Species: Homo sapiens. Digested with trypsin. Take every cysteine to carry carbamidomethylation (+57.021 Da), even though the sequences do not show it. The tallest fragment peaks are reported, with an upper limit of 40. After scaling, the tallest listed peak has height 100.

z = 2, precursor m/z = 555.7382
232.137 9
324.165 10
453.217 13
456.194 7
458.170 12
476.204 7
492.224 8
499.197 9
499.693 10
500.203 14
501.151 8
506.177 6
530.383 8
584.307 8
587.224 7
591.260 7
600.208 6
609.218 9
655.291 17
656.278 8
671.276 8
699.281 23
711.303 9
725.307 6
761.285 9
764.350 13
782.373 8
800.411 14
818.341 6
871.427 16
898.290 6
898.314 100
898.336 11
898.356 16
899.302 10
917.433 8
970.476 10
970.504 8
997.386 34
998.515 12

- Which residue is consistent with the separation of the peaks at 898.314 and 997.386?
  The separation is 99.072, consistent with valine (V) at residue mass 99.068.

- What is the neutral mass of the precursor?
  1109.462 Da, found by subtracting 1.00728 from the m/z and multiplying the difference by 2.

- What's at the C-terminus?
  Arginine, i.e. R.

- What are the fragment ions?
  y2 232.137
b3 456.194
y4 492.224
y7++ 499.197
y5 655.291
y6 898.314
y7 997.386

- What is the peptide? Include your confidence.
  - IVY[Phospho]YMEGR	0.99